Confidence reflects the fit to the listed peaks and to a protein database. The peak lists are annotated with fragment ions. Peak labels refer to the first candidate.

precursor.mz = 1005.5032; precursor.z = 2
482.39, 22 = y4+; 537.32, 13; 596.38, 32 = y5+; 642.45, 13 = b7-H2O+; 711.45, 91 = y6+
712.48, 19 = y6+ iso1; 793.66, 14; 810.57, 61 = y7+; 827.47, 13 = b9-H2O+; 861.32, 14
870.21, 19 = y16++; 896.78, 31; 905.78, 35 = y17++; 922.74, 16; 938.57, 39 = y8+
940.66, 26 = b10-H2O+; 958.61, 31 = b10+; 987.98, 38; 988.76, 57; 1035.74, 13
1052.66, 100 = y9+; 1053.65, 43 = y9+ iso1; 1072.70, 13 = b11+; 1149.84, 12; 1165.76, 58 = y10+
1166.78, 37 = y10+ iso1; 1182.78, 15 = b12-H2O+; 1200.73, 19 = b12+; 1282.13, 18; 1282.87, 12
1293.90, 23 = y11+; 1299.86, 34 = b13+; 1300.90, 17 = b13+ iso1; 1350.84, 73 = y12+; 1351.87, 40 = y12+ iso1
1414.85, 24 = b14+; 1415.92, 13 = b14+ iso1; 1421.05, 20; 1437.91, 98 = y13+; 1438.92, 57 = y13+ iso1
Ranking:
  SIADSVSGQLNQVDNNVNK(+8) [99%]
Modifications: a heavy SILAC label on K19
Monoisotopic mass: 2008.9905 Da
Cleavages seen: 12 of 18
From protein: Type VII secretion system accessory factor EsaA (esaA, P0C049)
Residues: 728-746
Taxon: Staphylococcus aureus
Measured neutral mass: 2008.992 Da
Stretches of unproven order: S1-I2, D4-V6, N16-K19

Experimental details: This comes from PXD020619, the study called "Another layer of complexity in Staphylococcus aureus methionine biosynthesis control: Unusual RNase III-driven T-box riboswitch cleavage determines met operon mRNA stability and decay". The origin of the sample is Staphylococcus aureus subsp. aureus str. Newman. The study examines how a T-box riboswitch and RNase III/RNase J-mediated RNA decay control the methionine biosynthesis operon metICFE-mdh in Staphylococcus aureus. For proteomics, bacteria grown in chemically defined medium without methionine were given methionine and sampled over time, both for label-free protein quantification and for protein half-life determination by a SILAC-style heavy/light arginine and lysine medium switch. The proteins underwent trypsin digestion. Fragment m/z values are accurate only to about 0.5.